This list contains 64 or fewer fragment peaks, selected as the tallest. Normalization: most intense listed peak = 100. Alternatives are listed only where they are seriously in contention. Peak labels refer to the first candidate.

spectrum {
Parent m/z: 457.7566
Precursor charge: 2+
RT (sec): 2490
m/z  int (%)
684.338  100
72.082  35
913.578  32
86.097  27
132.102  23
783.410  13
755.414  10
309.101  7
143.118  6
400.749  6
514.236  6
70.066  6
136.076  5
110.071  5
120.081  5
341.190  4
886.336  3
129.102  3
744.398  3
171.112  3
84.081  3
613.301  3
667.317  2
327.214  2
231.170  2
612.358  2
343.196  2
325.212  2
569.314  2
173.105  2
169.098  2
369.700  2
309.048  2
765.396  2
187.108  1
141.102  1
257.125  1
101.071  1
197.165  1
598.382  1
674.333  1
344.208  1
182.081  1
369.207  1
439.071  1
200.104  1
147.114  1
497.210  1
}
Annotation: 72.082 [immonium V], 86.097 [immonium L/I], 101.071 [immonium Q], 132.102 [y1], 143.118 [a2], 171.112 [b2], 231.170 [y2], 327.214 [b3], 569.314 [b6], 667.317 [b7-17], 684.338 [b7], 744.398 [y7], 755.414 [a8], 765.396 [b8-18], 783.410 [b8]
Shortlist:
#1 AVRQGGDVL (0.99)
PTMs: none
Theoretical neutral mass: 913.4981 Da
Matched intensity: 67%
Bonds covered: 5 of 8
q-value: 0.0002
Organism: Homo sapiens
Measured neutral mass: 913.499 Da
Order not shown by the fragments: A1-V2, Q4-G6

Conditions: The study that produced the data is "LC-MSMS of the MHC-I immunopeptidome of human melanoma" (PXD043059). Sample organism: Homo sapiens. The sample: extract: MHC class I immunoprecipitated peptides. Enzyme field: none; sample not digested. Source instrument: orbitrap.